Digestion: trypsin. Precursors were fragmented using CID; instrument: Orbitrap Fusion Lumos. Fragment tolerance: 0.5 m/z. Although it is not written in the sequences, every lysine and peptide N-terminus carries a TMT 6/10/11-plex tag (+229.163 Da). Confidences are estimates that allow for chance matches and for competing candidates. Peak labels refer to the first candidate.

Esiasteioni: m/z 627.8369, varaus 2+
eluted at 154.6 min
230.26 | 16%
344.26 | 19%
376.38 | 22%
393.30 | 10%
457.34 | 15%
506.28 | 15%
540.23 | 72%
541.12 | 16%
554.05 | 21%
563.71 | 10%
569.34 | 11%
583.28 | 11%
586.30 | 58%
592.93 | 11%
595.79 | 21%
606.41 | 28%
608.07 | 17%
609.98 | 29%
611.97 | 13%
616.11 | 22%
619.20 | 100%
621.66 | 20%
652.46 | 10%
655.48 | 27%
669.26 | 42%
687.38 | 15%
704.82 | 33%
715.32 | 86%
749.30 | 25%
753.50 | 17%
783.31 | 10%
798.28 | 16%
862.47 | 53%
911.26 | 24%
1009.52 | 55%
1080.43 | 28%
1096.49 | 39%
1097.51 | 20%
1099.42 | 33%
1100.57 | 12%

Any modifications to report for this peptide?
No modification to report.

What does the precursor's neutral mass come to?
The calculation (m/z − 1.00728) × 2 returns 1253.659 Da.

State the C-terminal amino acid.
Residue: arginine (R).

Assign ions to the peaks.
{"y3": 393.30, "y4": 540.23, "y5": 669.26, "y6": 798.28, "y7": 911.26, "b1": 344.26, "b2": 457.34, "b3": 586.30, "b4": 715.32, "b5": 862.47, "b6": 1009.52, "b7": 1080.43, "b3-NH3": 569.34, "a4": 687.38, "parent-H2O^2": 619.20, "y4 13C": 541.12}

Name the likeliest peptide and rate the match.
NLEEFFAR
Posterior probability: 0.99

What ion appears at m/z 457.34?
The ion observed at m/z 457.34 is b2. It represents the first 2 residues (NL), charge 1+.

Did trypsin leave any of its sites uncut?
No site was missed.